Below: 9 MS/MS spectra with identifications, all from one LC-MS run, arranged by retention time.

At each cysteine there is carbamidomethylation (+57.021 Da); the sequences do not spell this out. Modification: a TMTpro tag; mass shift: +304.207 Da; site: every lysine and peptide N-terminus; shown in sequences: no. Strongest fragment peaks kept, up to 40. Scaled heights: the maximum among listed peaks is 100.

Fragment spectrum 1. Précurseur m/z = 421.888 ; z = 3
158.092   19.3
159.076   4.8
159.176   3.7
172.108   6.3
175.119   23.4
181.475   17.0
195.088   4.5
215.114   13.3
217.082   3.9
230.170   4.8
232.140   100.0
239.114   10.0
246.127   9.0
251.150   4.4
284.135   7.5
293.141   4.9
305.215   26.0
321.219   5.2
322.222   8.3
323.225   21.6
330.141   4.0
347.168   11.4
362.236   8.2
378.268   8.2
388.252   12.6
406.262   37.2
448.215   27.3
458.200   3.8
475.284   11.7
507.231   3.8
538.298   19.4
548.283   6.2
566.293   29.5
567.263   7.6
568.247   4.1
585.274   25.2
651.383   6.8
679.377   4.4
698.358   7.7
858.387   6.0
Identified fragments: y(1)-NH3 158.092, y(1) 175.119, y(2)-NH3 215.114, internal-TN(deam) 217.082, y(2) 232.140, internal-HT 239.114, internal-IH 251.150, y(5)-H2O^2+ 284.135, y(5)^2+ 293.141, tag ion 305.215, y(3)-NH3 330.141, y(3) 347.168, a(1) 378.268, b(1) 406.262, y(4) 448.215, a(2) 538.298, b(2)-H2O 548.283, b(2) 566.293, y(5)-H2O 567.263, y(5)-NH3 568.247, y(5) 585.274, a(3) 651.383, b(3) 679.377, y(6) 698.358, y(7) 858.387
First choice: TCIHTN(deam)GR [firm]
Elemental formula: C45[13C]7H87N15[15N]2O17S

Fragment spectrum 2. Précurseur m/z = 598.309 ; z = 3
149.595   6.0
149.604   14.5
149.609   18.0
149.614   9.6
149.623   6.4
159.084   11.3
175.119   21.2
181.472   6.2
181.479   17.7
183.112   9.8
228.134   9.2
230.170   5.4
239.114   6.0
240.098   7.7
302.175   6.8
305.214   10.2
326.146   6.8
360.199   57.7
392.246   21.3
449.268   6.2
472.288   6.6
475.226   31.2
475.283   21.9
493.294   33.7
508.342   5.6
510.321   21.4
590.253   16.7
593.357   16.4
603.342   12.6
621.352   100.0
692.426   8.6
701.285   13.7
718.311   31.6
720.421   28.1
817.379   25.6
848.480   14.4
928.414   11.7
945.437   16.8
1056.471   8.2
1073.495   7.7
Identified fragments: y(1) 175.119, internal-QV 228.134, tag ion 305.214, y(3) 360.199, b(1) 392.246, y(4) 475.226, b(2)-H2O 475.283, b(2) 493.294, y(5) 590.253, a(3) 593.357, b(3)-H2O 603.342, b(3) 621.352, a(4) 692.426, y(6)-NH3 701.285, y(6) 718.311, b(4) 720.421, y(7) 817.379, b(5) 848.480, y(8)-NH3 928.414, y(8) 945.437, y(9)-NH3 1056.471, y(9) 1073.495
First choice: STQVQQVQDDGQR [firm]
Elemental formula: C66[13C]7H122N22[15N]2O28

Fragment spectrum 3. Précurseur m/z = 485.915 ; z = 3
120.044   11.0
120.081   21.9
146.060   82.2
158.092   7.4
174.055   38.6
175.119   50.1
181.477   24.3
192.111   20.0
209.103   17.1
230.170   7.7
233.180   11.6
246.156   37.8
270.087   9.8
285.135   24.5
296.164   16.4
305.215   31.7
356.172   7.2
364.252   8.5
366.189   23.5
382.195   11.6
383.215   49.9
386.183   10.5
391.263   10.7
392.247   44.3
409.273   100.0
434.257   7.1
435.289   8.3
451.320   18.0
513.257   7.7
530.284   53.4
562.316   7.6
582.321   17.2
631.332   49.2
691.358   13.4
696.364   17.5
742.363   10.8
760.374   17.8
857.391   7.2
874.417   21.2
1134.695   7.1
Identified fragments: immonium F 120.081, y(1)-NH3 158.092, y(1) 175.119, y(3)^2+ 192.111, internal-HA 209.103, y(2) 246.156, internal-FH 285.135, tag ion 305.215, internal-FHA 356.172, a(1) 364.252, y(3)-NH3 366.189, y(3) 383.215, internal-TFH 386.183, b(1) 392.247, y(4)-NH3 513.257, y(4) 530.284, b(2) 582.321, y(5) 631.332, b(3) 696.364, y(6)-H2O 742.363, y(6) 760.374, y(7)-NH3 857.391, y(7) 874.417
First choice: SW(kyn)NETFHAR [good]
Elemental formula: C58[13C]7H95N17[15N]2O19

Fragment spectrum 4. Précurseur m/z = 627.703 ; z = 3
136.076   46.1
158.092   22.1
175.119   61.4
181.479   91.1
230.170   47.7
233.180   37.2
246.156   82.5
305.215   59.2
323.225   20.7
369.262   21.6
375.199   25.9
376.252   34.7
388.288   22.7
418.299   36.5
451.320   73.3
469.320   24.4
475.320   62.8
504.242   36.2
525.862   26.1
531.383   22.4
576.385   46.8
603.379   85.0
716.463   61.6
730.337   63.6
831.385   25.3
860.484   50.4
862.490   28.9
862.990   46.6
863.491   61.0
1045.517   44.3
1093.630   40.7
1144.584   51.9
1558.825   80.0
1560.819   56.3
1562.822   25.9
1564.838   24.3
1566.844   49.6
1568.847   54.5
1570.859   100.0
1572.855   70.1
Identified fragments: y(1)-NH3 158.092, y(1) 175.119, y(2) 246.156, tag ion 305.215, b(1)^2+ 369.262, y(3) 375.199, b(3)^2+ 469.320, y(4) 504.242, b(4)^2+ 525.862, b(5)^2+ 576.385, y(6) 730.337, y(7) 831.385, y(9) 1045.517, y(10) 1144.584
First choice: KVTLTPEEEAR [firm]
Elemental formula: C70[13C]14H143N17[15N]4O26

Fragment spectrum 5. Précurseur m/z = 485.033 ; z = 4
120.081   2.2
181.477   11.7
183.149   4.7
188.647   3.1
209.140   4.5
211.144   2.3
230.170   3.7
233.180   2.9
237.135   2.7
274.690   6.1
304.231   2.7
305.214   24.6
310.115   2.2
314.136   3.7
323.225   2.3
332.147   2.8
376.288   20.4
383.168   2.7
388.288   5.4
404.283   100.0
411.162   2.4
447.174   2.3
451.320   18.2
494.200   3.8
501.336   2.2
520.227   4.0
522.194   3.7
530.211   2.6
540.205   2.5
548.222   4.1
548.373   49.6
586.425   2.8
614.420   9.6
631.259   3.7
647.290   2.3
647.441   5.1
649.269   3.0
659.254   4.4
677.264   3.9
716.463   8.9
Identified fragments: internal-PL-CO 183.149, internal-HV-CO 209.140, internal-PL 211.144, internal-HV 237.135, y(2)^2+ 274.690, tag ion 305.214, internal-N(deam)GH 310.115, internal-GHH 332.147, a(1) 376.288, b(1) 404.283, internal-TN(deam)GH 411.162, internal-N(deam)GHH 447.174, y(1) 451.320, b(2) 501.336, y(2) 548.373, a(3) 586.425, b(3) 614.420, y(3) 647.441
First choice: VPLETN(deam)GHHVPK [good]
Elemental formula: C75[13C]14H143N19[15N]4O24

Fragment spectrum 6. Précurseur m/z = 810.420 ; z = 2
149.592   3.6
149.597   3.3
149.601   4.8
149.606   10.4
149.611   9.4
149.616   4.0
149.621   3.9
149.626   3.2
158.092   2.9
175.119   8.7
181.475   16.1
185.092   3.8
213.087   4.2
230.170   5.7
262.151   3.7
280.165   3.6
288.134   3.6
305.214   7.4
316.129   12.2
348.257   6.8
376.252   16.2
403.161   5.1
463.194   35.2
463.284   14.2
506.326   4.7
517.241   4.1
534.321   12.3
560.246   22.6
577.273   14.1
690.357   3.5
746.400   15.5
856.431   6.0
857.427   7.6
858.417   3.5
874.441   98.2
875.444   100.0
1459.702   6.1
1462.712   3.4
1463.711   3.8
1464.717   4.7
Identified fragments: y(1)-NH3 158.092, y(1) 175.119, internal-PS 185.092, internal-PD 213.087, y(2) 262.151, internal-PW(diox)-CO 288.134, tag ion 305.214, internal-PW(diox) 316.129, a(1) 348.257, b(1) 376.252, internal-PW(diox)S 403.161, y(3)-NH3 463.194, b(2) 463.284, a(3) 506.326, b(3) 534.321, y(4)-NH3 560.246, y(4) 577.273, y(5) 690.357, b(5) 746.400, y(7)-H2O 856.431, y(7) 874.441, y(7) M+1 875.444
First choice: ASAPDPSIPW(diox)SR [good]
Elemental formula: C65[13C]7H111N17[15N]2O23

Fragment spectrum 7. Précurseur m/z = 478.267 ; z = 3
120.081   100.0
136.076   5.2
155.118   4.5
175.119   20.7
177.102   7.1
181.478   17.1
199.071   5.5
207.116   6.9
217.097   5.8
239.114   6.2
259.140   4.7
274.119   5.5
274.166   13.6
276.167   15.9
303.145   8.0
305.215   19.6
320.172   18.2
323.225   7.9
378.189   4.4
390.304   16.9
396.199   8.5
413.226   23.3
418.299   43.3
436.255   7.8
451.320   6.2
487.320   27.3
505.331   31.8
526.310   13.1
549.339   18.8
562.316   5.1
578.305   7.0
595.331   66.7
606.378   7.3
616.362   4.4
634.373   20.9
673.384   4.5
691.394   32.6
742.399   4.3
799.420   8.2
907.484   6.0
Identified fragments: immonium F 120.081, y(1) 175.119, y(3)^2+ 207.116, internal-FS(-h2o) 217.097, internal-HT 239.114, y(2)-NH3 259.140, internal-GFS(-h2o) 274.119, y(2) 276.167, tag ion 305.215, internal-S(-h2o)IH 320.172, a(1) 390.304, y(3)-NH3 396.199, y(3) 413.226, b(1) 418.299, b(2)-H2O 487.320, b(2) 505.331, y(4) 526.310, y(5)-NH3 578.305, y(5) 595.331, a(3) 606.378, b(3)-H2O 616.362, b(3) 634.373, b(4)-H2O 673.384, b(4) 691.394, y(6) 742.399, y(7) 799.420, b(6) 907.484
First choice: LSEGFS(-h2o)IHTR [good]
Elemental formula: C58[13C]7H102N16[15N]2O18

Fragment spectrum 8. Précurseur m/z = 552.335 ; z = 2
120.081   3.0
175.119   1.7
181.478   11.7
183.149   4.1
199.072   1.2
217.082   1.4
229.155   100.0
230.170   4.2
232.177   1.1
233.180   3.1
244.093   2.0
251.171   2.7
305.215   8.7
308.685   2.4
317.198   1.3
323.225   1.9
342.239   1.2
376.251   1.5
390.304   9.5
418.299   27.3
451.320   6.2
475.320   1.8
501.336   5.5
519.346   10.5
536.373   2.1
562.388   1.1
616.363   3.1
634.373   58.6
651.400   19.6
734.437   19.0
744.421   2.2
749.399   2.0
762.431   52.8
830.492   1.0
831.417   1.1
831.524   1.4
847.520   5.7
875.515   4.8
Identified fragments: internal-TD-H2O 199.072, internal-TD 217.082, y(2) 229.155, internal-DQ 244.093, tag ion 305.215, y(3) 342.239, a(1) 390.304, b(1) 418.299, b(2)-H2O 501.336, b(2) 519.346, b(3)-H2O 616.363, b(3) 634.373, a(4) 734.437, b(4)-H2O 744.421, b(4) 762.431, a(5) 847.520, b(5) 875.515
First choice: LTDQLPL [good]
Elemental formula: C44[13C]7H87N9[15N]2O15

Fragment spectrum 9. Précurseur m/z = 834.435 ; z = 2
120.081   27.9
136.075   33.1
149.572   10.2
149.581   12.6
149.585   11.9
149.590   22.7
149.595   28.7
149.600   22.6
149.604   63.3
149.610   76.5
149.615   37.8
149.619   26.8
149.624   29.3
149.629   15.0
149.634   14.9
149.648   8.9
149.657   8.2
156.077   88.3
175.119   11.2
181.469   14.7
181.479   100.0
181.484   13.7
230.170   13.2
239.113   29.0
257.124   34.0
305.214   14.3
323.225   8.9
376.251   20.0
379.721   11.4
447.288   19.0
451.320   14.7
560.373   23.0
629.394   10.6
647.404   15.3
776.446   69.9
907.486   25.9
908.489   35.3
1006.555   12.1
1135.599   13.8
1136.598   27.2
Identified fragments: immonium Y 136.075, y(1) 156.077, y(2)-H2O 239.113, y(2) 257.124, tag ion 305.214, b(1) 376.251, b(2) 447.288, b(3) 560.373, b(4)-H2O 629.394, b(4) 647.404, b(5) 776.446, b(6) 907.486, b(7) 1006.555, b(8) 1135.599
First choice: AALSEMVEYITH [firm]
Elemental formula: C68[13C]7H119N15[15N]2O23S

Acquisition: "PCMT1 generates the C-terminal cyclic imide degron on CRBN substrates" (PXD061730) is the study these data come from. The study covers Homo sapiens and Mus musculus. Sample conditions: run type: fraction series; material: hippocampus; tmt channels: wild type and Crbn knockout mice (4 each); fraction: 7. Proteolysis was carried out with trypsin. Instrument used: Orbitrap Eclipse. Fragmentation used: HCD.